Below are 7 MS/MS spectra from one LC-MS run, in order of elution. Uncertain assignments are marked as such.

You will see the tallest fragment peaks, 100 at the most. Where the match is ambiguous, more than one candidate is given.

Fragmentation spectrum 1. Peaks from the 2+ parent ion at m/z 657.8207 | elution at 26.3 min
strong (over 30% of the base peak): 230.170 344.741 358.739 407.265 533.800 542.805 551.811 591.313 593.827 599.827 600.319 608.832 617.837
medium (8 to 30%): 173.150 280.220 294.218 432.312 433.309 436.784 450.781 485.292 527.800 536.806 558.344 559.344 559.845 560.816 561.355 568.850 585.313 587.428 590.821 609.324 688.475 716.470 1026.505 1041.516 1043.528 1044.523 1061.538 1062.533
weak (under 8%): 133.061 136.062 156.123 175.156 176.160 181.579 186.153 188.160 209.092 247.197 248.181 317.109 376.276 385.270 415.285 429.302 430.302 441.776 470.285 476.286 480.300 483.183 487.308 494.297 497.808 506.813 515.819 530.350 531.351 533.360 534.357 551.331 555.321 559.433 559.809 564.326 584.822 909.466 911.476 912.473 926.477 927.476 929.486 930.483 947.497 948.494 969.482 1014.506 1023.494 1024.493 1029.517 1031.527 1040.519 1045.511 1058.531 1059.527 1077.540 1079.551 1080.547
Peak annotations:
m/z 133.061: y(1)
m/z 230.170: cleaved tag
m/z 317.109: y(3)-H3PO4
m/z 441.776: b(4)-H2O^2+
m/z 450.781: b(4)^2+
m/z 485.292: b(5)-H3PO4^2+
m/z 542.805: b(6)-H3PO4^2+
m/z 559.433: a(1)
m/z 587.428: b(1)
m/z 608.832: p-H3PO4^2+
m/z 688.475: a(2)
m/z 716.470: b(2)
Assignment: [TMT6plex]-K[TMT6plex]EPSS[Phospho]DN
Est. probability: 0.65
Could also be: [TMT6plex]-K[TMT6plex]EPS[Phospho]SDN (0.30)
These differ only in where the modification sits.
Source protein: Rho GTPase-activating protein, putative (PF3D7_1007200, Q8IJX0) | Precursor neutral mass: 1313.627 Da

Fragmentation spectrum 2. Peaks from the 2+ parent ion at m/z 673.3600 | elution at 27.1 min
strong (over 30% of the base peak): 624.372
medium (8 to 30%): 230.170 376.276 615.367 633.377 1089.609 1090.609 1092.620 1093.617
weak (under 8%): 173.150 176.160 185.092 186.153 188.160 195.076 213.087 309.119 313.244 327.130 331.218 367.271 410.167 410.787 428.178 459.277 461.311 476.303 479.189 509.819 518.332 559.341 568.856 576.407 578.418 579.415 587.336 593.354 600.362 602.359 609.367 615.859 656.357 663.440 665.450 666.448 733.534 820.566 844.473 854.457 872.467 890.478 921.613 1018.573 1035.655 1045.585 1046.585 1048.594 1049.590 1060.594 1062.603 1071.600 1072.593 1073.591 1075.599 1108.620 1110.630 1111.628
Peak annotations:
m/z 213.087: b(2)-H3PO4
m/z 230.170: cleaved tag
m/z 327.130: b(3)-H3PO4
m/z 376.276: y(1)
m/z 428.178: b(4)-H3PO4
m/z 461.311: y(4)^2+
m/z 509.819: y(5)-NH3^2+
m/z 518.332: y(5)^2+
m/z 568.856: y(6)^2+
m/z 624.372: p-H3PO4^2+
m/z 733.534: y(2)
m/z 820.566: y(3)
m/z 872.467: b(6)-H3PO4
m/z 921.613: y(4)
m/z 1035.655: y(5)
Assignment: [Acetyl]-S[Phospho]TNTSK[TMT6plex]K[TMT6plex]
Est. probability: 0.95
Could also be: [Acetyl]-ST[Phospho]NTSK[TMT6plex]K[TMT6plex] (0.05)
These differ only in where the modification sits.
Monoisotopic mass: 1344.7056 Da | Precursor error: -0.1 ppm | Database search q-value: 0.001 | Source protein: Zinc finger protein, putative (PF3D7_0906600, Q8I383) | Precursor neutral mass: 1344.705 Da

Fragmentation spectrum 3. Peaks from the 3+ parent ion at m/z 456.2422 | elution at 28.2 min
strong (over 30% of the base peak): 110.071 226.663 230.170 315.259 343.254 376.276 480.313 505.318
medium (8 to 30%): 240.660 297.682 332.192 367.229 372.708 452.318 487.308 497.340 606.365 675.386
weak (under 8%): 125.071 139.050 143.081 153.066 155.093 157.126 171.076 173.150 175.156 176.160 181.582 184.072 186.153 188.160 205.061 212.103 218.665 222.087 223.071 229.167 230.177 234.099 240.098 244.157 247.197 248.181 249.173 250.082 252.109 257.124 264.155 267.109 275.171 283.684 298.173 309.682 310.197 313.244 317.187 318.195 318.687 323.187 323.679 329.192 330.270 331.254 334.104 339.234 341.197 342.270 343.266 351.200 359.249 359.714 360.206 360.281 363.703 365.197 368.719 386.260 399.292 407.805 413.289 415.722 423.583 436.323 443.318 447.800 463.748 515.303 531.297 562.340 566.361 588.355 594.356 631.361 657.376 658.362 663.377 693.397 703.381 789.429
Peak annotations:
m/z 110.071: imm H
m/z 230.170: cleaved tag
m/z 240.660: b(2)^2+
m/z 244.157: y(2)-H2O^2+
m/z 252.109: internal HN
m/z 297.682: b(3)^2+
m/z 315.259: a(1)
m/z 332.192: b(4)-H3PO4^2+
m/z 343.254: b(1)
m/z 359.249: y(1)-NH3
m/z 376.276: y(1)
m/z 423.583: p-H3PO4^3+
m/z 452.318: a(2)
m/z 463.748: y(6)-H3PO4^2+
m/z 480.313: b(2)
m/z 487.308: y(2)-H2O
m/z 505.318: y(2)
m/z 566.361: a(3)
m/z 588.355: y(3)-H2O
m/z 594.356: b(3)
m/z 606.365: y(3)
m/z 663.377: b(4)-H3PO4
m/z 675.386: y(4)-H3PO4
m/z 789.429: y(5)-H3PO4
Assignment: [TMT6plex]-IHNS[Phospho]TEK[TMT6plex]
Est. probability: 0.98
Monoisotopic mass: 1365.7059 Da | Precursor error: -0.8 ppm | Source protein: SET domain protein, putative (PF3D7_0403900, Q8I1Z0) | Precursor neutral mass: 1365.705 Da

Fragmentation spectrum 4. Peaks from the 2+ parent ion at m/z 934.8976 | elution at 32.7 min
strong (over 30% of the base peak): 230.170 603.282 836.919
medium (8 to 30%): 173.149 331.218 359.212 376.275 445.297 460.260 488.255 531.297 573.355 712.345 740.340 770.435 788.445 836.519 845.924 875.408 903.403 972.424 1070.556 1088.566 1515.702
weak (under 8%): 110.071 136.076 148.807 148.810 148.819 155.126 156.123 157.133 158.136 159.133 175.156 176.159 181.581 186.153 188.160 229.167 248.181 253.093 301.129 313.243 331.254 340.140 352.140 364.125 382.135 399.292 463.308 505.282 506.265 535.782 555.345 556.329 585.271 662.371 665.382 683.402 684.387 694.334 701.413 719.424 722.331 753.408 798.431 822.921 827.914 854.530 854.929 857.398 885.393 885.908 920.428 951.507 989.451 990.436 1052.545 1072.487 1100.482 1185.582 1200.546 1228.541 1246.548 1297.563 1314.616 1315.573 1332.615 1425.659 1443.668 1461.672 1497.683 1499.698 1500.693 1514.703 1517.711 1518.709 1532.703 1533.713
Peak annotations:
m/z 110.071: imm H
m/z 136.076: imm Y
m/z 230.170: cleaved tag
m/z 331.218: a(1)
m/z 359.212: b(1)
m/z 364.125: internal EDH-H2O
m/z 376.275: y(1)
m/z 382.135: internal EDH
m/z 445.297: y(2)-H3PO4
m/z 460.260: a(2)
m/z 488.255: b(2)
m/z 573.355: y(3)-H3PO4
m/z 585.271: b(3)-H2O
m/z 603.282: b(3)
m/z 701.413: y(4)-H3PO4
m/z 712.345: a(4)
m/z 722.331: b(4)-H2O
m/z 740.340: b(4)
m/z 875.408: a(5)
m/z 885.393: b(5)-H2O
m/z 885.908: p-H3PO4^2+
m/z 903.403: b(5)
m/z 972.424: b(6)-H3PO4
m/z 1100.482: b(7)-H3PO4
m/z 1228.541: b(8)-H3PO4
Assignment: [TMT6plex]-EEDHYS[Phospho]QQS[Phospho]K[TMT6plex]
Est. probability: 0.99
Monoisotopic mass: 1867.7796 Da | Precursor error: +0.5 ppm | Source protein: Uncharacterized protein (PF3D7_1237900, Q8I544) | Precursor neutral mass: 1867.781 Da

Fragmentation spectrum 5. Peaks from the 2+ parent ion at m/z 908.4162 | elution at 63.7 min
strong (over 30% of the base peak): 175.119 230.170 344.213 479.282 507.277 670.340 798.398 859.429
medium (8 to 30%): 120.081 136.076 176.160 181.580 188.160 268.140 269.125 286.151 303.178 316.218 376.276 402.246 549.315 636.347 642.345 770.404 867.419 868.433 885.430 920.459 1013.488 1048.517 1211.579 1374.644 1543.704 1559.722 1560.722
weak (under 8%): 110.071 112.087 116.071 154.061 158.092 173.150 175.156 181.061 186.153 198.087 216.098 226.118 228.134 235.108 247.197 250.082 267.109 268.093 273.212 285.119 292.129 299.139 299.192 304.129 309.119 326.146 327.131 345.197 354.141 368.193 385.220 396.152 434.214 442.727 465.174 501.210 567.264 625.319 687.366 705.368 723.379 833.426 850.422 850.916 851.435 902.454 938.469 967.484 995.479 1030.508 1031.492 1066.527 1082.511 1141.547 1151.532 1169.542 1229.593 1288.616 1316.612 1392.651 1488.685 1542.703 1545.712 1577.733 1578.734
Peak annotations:
m/z 112.087: imm R-NH3
m/z 120.081: imm F
m/z 136.076: imm Y
m/z 158.092: y(1)-NH3
m/z 175.119: y(1)
m/z 198.087: internal QS-H2O
m/z 216.098: internal QS
m/z 228.134: internal VQ
m/z 230.170: cleaved tag
m/z 235.108: internal SF
m/z 286.151: y(2)-NH3
m/z 292.129: internal YQ
m/z 303.178: y(2)
m/z 316.218: a(1)
m/z 344.213: b(1)
m/z 385.220: y(3)-NH3
m/z 402.246: y(3)
m/z 479.282: a(2)
m/z 501.210: y(8)-NH3^2+
m/z 507.277: b(2)
m/z 549.315: y(4)
m/z 636.347: y(5)
m/z 642.345: a(3)
m/z 670.340: b(3)
m/z 705.368: y(6)-H3PO4
m/z 770.404: a(4)
m/z 798.398: b(4)
m/z 833.426: y(7)-H3PO4
m/z 859.429: p-H3PO4^2+
m/z 867.419: b(5)-H2O
m/z 885.430: b(5)
m/z 920.459: y(8)-H3PO4
m/z 995.479: b(6)-H2O
m/z 1013.488: b(6)
m/z 1048.517: y(9)-H3PO4
m/z 1082.511: b(7)-H3PO4
m/z 1169.542: b(8)-H3PO4
m/z 1211.579: y(10)-H3PO4
m/z 1316.612: b(9)-H3PO4
m/z 1374.644: y(11)-H3PO4
Assignment: [TMT6plex]-NYYQSQS[Phospho]SFVQR
Est. probability: 0.80
Could also be: [TMT6plex]-NYYQS[Phospho]QSSFVQR (0.15)
These differ only in where the modification sits.
Source protein: Rhomboid-like protease (PF3D7_1114100.2, A0A143ZYK6) | Precursor neutral mass: 1814.818 Da

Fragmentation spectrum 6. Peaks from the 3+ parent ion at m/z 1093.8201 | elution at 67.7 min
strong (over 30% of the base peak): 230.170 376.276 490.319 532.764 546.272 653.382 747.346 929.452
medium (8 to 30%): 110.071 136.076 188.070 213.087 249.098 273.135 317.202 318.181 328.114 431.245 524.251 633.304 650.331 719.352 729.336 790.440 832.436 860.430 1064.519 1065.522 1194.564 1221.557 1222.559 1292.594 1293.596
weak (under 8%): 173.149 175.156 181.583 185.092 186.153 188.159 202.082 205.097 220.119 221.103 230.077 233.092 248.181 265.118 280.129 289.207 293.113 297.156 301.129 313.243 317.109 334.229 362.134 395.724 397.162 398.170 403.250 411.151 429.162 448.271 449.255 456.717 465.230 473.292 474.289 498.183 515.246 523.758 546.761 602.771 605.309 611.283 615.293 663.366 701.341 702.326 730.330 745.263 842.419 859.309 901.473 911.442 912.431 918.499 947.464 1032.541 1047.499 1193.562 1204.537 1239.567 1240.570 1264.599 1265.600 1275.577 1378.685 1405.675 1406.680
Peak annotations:
m/z 110.071: imm H
m/z 136.076: imm Y
m/z 185.092: internal PD-CO
m/z 202.082: internal SN
m/z 213.087: internal PD
m/z 230.077: internal ND
m/z 230.170: cleaved tag
m/z 265.118: internal YE-CO
m/z 273.135: internal HY-CO
m/z 289.207: a(1)
m/z 293.113: internal YE
m/z 301.129: internal HY
m/z 317.109: internal NDS
m/z 317.202: b(1)
m/z 328.114: internal PDD
m/z 376.276: y(1)
m/z 395.724: y(4)^2+
m/z 403.250: a(2)
m/z 429.162: internal PDDT
m/z 431.245: b(2)
m/z 473.292: y(2)-NH3
m/z 490.319: y(2)
m/z 546.272: b(3)
m/z 605.309: a(4)
m/z 615.293: b(4)-H2O
m/z 633.304: b(4)
m/z 653.382: y(3)
m/z 719.352: a(5)
m/z 729.336: b(5)-H2O
m/z 747.346: b(5)
m/z 790.440: y(4)
m/z 832.436: a(6)
m/z 842.419: b(6)-H2O
m/z 860.430: b(6)
m/z 901.473: y(5)-NH3
m/z 918.499: y(5)
m/z 929.452: b(7)-H3PO4
m/z 1032.541: y(6)
m/z 1221.557: b(9)-H3PO4
m/z 1222.559: b(9)-H3PO4 M+1
m/z 1292.594: b(10)-H3PO4
m/z 1293.596: b(10)-H3PO4 M+1
m/z 1405.675: b(11)-H3PO4
m/z 1406.680: b(11)-H3PO4 M+1
Assignment: [TMT6plex]-SNDSNIS[Phospho]YEALPDDTSNDNQHYNK[TMT6plex]
Est. probability: 0.98
Monoisotopic mass: 3278.4407 Da | Precursor error: -0.7 ppm | Source protein: Uncharacterized protein (PF3D7_0530300, C0H4G8) | Precursor neutral mass: 3278.438 Da

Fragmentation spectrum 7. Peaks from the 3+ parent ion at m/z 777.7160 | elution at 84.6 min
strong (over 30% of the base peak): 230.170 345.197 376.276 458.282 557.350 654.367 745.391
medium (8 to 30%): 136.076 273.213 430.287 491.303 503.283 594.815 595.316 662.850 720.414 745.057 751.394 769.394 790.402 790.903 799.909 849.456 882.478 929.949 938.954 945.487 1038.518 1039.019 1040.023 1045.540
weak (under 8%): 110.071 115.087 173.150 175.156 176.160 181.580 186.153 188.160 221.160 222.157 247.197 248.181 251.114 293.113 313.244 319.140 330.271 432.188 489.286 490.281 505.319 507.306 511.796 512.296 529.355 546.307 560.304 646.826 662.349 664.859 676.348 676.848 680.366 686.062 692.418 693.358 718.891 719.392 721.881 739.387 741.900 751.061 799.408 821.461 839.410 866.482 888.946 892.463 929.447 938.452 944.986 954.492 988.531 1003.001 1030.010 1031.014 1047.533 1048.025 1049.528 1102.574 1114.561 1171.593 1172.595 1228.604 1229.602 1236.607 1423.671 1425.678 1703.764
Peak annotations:
m/z 136.076: imm Y
m/z 230.170: cleaved tag
m/z 293.113: internal YE
m/z 345.197: b(1)
m/z 376.276: y(1)
m/z 430.287: a(2)
m/z 458.282: b(2)
m/z 491.303: y(2)
m/z 503.283: b(6)^2+
m/z 529.355: a(3)
m/z 557.350: b(3)
m/z 560.304: b(7)^2+
m/z 594.815: b(8)-H3PO4^2+
m/z 595.316: b(8)-H3PO4^2+ M+1
m/z 654.367: y(3)
m/z 676.348: b(9)-H3PO4^2+
m/z 676.848: b(9)-H3PO4^2+ M+1
m/z 692.418: a(4)
m/z 720.414: b(4)
m/z 745.057: p-H3PO4^3+
m/z 769.394: y(4)
m/z 790.402: b(11)-H3PO4^2+
m/z 790.903: b(11)-H3PO4^2+ M+1
m/z 821.461: a(5)
m/z 849.456: b(5)
m/z 882.478: y(5)
m/z 929.447: b(13)-H3PO4^2+
m/z 929.949: b(13)-H3PO4^2+ M+1
m/z 944.986: y(13)-H3PO4^2+
m/z 945.487: y(13)-H3PO4^2+ M+1
m/z 988.531: b(6)-NH3
m/z 1045.540: y(6)
m/z 1102.574: b(7)-NH3
m/z 1114.561: y(7)-H3PO4
m/z 1228.604: y(8)-H3PO4
m/z 1229.602: y(8)-H3PO4 M+1
Assignment: [TMT6plex]-DIVYERNS[Phospho]YIDYDK[TMT6plex]
Est. probability: 0.99
Monoisotopic mass: 2330.1237 Da | Precursor error: +1.0 ppm | Source protein: RNA-binding protein, putative (PF3D7_1110400, Q8IIQ7) | Precursor neutral mass: 2330.126 Da

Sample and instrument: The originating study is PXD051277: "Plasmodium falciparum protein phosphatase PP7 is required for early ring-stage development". The sample was prepared from Plasmodium falciparum 3D7. Sample details: strain: 3D7 DiCre PP7-HA:loxP; material: schizonts (saponin-lysed parasite pellet); medium: RPMI 1640 with Albumax II in human erythrocytes; extract: SMOAC phosphopeptide enrichment, basic reversed-phase fractionation; tmt channels: vehicle (DMSO) vs rapamycin-induced PP7 disruption, 5 each; fraction: fraction 4. Enzymatic digestion was performed using trypsin. MS instrument: Orbitrap Eclipse | fragmentation: HCD.